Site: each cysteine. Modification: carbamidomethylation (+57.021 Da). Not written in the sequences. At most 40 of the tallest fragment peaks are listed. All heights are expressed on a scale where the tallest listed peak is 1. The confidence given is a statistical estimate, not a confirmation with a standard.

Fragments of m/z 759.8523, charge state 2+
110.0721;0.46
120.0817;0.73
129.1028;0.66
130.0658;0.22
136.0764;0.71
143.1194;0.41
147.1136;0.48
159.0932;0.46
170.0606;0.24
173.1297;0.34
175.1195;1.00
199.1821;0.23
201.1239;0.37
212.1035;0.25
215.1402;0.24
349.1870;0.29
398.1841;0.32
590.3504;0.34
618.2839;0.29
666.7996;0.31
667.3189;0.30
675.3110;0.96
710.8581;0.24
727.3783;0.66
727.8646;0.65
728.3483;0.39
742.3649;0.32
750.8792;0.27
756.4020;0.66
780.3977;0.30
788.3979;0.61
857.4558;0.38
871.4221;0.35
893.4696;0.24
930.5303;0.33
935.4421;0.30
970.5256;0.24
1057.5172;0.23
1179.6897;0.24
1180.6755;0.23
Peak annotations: 175.1195 y1, 349.1870 y3, 618.2839 y6, 675.3110 y7, 788.3979 y8, 935.4421 y9, 666.7996 y12 2+, 398.1841 b3, 1057.5172 y10-CH4SO, 212.1035 int. GGP, 159.0932 imm. W
First choice: WPNWM[Oxidation]IGGPDSSR, high
Elemental formula: C67H95N19O20S; Monoisotopic mass: 1517.6721 Da; Matched intensity: 31%; Stretches of unproven order: P2-N3, G8-D10

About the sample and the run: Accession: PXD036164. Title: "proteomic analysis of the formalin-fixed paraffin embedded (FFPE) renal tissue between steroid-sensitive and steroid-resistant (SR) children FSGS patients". The sample derives from Homo sapiens. Conditions of this sample: material: kidney biopsy, formalin-fixed paraffin-embedded; clinical group: focal segmental glomerulosclerosis (children). The peptides result from digestion with trypsin. The measurements used Q Exactive HF as the mass spectrometer and HCD for fragmentation.